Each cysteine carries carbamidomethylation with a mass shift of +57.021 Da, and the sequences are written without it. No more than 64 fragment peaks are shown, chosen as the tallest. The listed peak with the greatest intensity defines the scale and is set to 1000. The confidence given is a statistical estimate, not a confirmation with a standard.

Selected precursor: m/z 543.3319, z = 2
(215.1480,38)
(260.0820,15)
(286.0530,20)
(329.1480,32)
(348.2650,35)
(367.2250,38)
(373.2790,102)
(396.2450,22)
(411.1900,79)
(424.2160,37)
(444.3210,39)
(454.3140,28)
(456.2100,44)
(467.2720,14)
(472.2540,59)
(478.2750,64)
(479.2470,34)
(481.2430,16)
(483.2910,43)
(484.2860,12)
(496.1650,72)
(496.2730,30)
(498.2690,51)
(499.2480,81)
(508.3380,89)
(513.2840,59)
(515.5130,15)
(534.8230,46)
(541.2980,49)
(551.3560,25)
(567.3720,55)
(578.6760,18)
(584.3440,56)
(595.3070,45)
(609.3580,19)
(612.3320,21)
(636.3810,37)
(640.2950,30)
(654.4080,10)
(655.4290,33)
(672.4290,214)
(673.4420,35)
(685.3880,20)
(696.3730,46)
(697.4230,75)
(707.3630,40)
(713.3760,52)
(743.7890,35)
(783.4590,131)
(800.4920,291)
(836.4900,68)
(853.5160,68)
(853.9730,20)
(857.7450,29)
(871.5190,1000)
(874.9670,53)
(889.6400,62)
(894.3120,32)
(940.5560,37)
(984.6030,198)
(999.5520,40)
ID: TLAQEVALLK
Conf.: near certain, 99%
Modifications: none
Formula: C49H88N12O15
Backbone bonds with an ion: 6 of 9
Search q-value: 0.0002
Source protein: Tetranectin (CLEC3B, P05452)
Protein's organism: Homo sapiens
Peak annotations:
y3 373.2790
y4 444.3210
y9-NH3 2+ 484.2860
precursor-NH3 2+ 534.8230
y6-H2O 654.4080
y6 672.4290
a7 685.3880
b7 713.3760
y7-NH3 783.4590
y7 800.4920
y8-H2O 853.5160
y8 871.5190
y9 984.6030

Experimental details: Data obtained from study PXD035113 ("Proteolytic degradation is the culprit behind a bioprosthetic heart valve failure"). The specimen is from Homo sapiens. Enzyme used for proteolysis: trypsin. The experiment used maXis as its mass spectrometer.